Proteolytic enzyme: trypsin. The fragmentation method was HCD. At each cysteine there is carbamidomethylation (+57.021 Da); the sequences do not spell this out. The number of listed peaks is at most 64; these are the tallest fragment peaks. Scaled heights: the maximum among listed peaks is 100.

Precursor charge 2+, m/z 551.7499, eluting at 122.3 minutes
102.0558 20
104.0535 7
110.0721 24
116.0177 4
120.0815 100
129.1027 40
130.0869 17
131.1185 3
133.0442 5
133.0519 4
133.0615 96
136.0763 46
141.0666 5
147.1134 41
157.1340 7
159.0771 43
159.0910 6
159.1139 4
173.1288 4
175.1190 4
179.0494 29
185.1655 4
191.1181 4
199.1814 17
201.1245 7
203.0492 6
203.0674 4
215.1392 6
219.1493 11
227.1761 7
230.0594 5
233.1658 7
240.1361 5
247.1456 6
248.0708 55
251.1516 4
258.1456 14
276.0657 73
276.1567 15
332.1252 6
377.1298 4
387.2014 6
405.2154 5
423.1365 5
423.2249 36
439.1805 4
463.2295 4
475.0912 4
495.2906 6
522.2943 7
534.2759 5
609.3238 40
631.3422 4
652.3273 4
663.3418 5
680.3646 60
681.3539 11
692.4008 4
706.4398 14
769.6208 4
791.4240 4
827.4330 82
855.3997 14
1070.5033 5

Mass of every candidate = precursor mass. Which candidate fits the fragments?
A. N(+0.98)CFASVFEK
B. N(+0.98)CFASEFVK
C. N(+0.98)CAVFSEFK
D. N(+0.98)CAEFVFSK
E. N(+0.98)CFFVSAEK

A; N(+0.98)CFASVFEK. Matched b and y ion counts: 9 for A, 7 for B, 4 for C, 3 for D and 6 for E.

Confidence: 99%
Peak annotations: 102.0558: imm. E | 120.0815: imm. F | 129.1027: y1-H2O | 130.0869: y1-NH3 | 133.0442: imm. C(cam) | 141.0666: AS-H2O internal | 147.1134: y1 | 159.0771: AS internal | 219.1493: VF-CO internal | 247.1456: VF internal | 248.0708: a2 | 258.1456: y2-H2O | 276.0657: b2 | 276.1567: y2 | 405.2154: y3-H2O | 423.1365: b3 | 423.2249: y3 | 522.2943: y4 | 609.3238: y5 | 663.3418: y6-NH3 | 680.3646: y6 | 827.4330: y7